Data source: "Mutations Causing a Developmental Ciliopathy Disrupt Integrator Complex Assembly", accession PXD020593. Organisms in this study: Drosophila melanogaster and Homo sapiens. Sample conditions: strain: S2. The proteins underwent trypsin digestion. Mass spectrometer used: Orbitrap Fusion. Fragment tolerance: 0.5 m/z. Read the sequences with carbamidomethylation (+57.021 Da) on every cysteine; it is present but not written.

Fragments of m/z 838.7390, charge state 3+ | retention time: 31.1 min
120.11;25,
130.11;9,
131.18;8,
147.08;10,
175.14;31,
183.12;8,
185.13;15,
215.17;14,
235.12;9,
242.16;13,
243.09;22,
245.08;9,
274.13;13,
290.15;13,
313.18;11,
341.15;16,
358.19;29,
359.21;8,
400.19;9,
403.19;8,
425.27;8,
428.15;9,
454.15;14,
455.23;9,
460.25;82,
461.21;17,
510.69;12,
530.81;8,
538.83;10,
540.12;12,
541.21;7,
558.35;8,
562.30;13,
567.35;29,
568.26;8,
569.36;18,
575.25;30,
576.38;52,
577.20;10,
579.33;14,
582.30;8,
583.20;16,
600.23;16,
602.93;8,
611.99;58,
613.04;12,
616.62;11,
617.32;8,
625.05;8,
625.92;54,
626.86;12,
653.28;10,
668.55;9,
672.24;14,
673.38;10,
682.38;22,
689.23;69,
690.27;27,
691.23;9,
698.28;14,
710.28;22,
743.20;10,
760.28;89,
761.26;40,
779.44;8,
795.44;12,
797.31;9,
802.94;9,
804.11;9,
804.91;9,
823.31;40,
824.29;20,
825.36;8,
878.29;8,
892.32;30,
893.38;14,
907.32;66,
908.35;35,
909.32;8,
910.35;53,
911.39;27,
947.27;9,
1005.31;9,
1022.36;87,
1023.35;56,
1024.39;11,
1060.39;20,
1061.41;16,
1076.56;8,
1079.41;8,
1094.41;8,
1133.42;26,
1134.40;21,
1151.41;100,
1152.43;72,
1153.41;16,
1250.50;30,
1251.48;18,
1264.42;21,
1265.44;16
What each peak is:
mz,ion
120.11,imm(F)
175.14,y1
274.13,b2
290.15,y2
403.19,y3
454.15,y8(2+)
460.25,y4
461.21,y4 M+1
575.25,y5
576.38,b11(2+)
625.92,b12(2+)
653.28,b5
672.24,y6-17
682.38,y12(2+) or b13(2+)
689.23,y6
690.27,y6 M+1
710.28,b6
743.20,y7-17
760.28,y7
761.26,y7 M+1
802.94,y15(2+)
823.31,b7
824.29,b7 M+1
878.29,b16(2+)
892.32,b8-18
893.38,b8-18 M+1
907.32,y8
908.35,y8 M+1
910.35,b8
911.39,b8 M+1
1005.31,y9-17
1022.36,y9
1023.35,y9 M+1
1094.41,b10
1133.42,y10-18 or b11-18
1151.41,y10
1152.43,y10 M+1
1250.50,b12
1251.48,b12 M+1
1264.42,y11
1265.44,y11 M+1
Rank 1: LCLEHGISPSGVLEDFANDGLDR
Probability correct: 99%
Modifications: only the fixed ones
Intensity explained: 65%
Bond coverage: 18 of 22
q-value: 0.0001
From protein: Tubulin gamma-1 chain (gammaTub23C, P23257)
Residues: 25-47
Organism: Drosophila melanogaster
Observed mass: 2513.195 Da